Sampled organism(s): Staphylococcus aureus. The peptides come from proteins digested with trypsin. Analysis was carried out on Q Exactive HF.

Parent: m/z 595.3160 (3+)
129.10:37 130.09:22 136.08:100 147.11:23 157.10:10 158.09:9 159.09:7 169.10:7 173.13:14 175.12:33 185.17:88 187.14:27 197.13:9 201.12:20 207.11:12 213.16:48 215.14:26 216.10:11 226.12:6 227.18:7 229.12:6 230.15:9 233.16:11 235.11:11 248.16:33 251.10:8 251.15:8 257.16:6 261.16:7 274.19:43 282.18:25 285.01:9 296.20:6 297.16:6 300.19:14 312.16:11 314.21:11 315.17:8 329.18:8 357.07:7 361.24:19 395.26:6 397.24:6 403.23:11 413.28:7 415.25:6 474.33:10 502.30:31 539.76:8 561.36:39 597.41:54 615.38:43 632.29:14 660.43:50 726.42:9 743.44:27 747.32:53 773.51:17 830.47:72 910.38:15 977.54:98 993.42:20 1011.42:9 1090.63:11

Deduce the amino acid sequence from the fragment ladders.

The neutral mass is 1782.926 Da for the 3+ precursor at m/z 595.3160.

y-ion ladder, read starting at the C-terminus, from H2O plus a proton (19.018):
y1 147.11: +128.09 = K
y2 248.16: +101.05 = T
y3 361.24: +113.08 = L/I
y4 474.33: +113.09 = L/I
y5 561.36: +87.03 = S
y6 660.43: +99.07 = V
y7 773.51: +113.08 = L/I
Step from the last y ion to MH+: 1010.42 = a stretch of undetermined residues

b series | from N-terminus | start H+ (1.007):
b? 315.17: +314.16 = a gap (could be K + W, in either order)
b? 632.29: +317.12 = a gap (could be M + W, in either order)
b? 747.32: +115.03 = D
b? 910.38: +163.06 = Y
b? 1011.42: +101.04 = T

Sequence with mass gaps: [314.16 Da][317.12 Da]DYTLVSLLTK. Each L may be isoleucine.

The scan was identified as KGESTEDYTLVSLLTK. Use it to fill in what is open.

314.16 Da is KGE, whose residues add up to 314.159.
317.12 Da is STE, whose residues add up to 317.122.
The whole peptide comes to 1782.925 Da, against 1782.926 measured.

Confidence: 99%
Fragment matches: 136.08 -> Y immonium, 747.32 -> b7, 660.43 -> y6, 561.36 -> y5, 129.10 -> y1-H2O, 248.16 -> y2, 282.18 -> internal LVS-H2O, 147.11 -> y1, 130.09 -> y1-NH3, 993.42 -> b9-H2O, 361.24 -> y3, 773.51 -> y7, 910.38 -> b8, 300.19 -> internal LVS, 632.29 -> b6, 314.21 -> internal TLV, 474.33 -> y4, 230.15 -> y2-H2O, 1011.42 -> b9, 315.17 -> b3, 169.10 -> b2-NH3, 413.28 -> internal LVSL, 415.25 -> internal SLLT, 297.16 -> b3-H2O, 296.20 -> internal TLV-H2O
Likely also present: VLFSQLVEVR/2 at m/z 595.35, with 175.12 -> y1, 213.16 -> b2, 274.19 -> y2, 403.23 -> y3, 502.30 -> y4, 615.38 -> y5, 743.44 -> y6, 830.47 -> y7, 977.54 -> y8, 1090.63 -> y9